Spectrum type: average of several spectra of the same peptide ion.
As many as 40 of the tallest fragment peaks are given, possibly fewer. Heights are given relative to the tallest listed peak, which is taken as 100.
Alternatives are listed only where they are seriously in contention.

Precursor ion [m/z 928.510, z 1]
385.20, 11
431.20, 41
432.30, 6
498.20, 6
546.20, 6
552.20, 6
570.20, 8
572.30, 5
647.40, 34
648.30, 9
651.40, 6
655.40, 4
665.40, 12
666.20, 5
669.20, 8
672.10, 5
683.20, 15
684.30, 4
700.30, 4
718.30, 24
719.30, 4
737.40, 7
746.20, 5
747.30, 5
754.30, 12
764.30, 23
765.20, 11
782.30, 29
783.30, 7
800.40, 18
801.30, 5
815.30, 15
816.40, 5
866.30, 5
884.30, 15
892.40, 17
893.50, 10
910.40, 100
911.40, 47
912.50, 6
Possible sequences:
  LPATDGQVK - 99%
Calculated monoisotopic mass: 927.5025 Da; Share of listed intensity explained: 63%; Bond coverage: 7 of 8; Protein match: Tol-Pal system protein TolB (tolB, P0A855); Protein's organism: Escherichia coli; Residues the ladder does not order: G6-Q7
Fragment ions: 431.20 -> y4; 432.30 -> y4 M+1; 546.20 -> y5; 647.40 -> y6; 648.30 -> y6 M+1; 665.40 -> b7-H2O; 683.20 -> b7; 684.30 -> b7 M+1; 718.30 -> y7; 719.30 -> y7 M+1; 754.30 -> a8; 764.30 -> b8-H2O; 765.20 -> b8-H2O M+1; 782.30 -> b8; 783.30 -> b8 M+1; 815.30 -> y8; 816.40 -> y8 M+1; 910.40 -> precursor-H2O

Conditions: Species of origin: Escherichia coli. Tandem mass spectra were obtained by CID. Low-resolution MS/MS; allow 0.5 m/z on fragment masses.